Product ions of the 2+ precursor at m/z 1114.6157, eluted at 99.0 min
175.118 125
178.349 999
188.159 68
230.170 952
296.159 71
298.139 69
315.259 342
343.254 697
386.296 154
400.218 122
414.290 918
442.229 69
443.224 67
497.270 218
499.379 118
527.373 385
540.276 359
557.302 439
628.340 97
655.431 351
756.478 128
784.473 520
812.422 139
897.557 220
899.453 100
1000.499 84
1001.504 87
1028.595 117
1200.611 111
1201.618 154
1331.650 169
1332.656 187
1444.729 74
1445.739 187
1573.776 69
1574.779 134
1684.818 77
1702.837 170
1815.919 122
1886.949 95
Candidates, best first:
1) (tmt)-LAIQEIMSLTSPSAPPTSR	highly likely, 90%
Formula: C94[13C]4H167N24[15N]O31S
Monoisotopic mass: 2227.2085 Da
Mass error: +3.7 ppm
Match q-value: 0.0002
Matched peaks: 175.12 [y1]; 557.30 [y5]; 628.34 [y6]; 812.42 [y8]; 899.45 [y9]; 1000.50 [y10]; 1200.61 [y12]; 1331.65 [y13]; 1444.73 [y14]; 1573.78 [y15]; 343.25 [b1]; 414.29 [b2]; 527.37 [b3]; 655.43 [b4]; 784.47 [b5]; 897.56 [b6]; 1028.60 [b7]; 443.22 [y4-NH3]; 540.28 [y5-NH3]; 1684.82 [y16-NH3]; 315.26 [a1]; 386.30 [a2]; 499.38 [a3]; 756.48 [a5]; 296.16 [int(PPT)]; 442.23 [int(AIQE)]; 230.17 [tag ion]; 1001.50 [y10 M+1]; 1201.62 [y12 M+1]; 1332.66 [y13 M+1]

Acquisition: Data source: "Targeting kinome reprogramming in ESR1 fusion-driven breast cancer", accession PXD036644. The study's record names Homo sapiens and Mus musculus. Conditions of this sample: material: patient-derived xenograft tumor; clinical group: ER-positive breast cancer; fraction: 05. Protease for the digest: trypsin. Instrument: LTQ Orbitrap (fragmentation by HCD).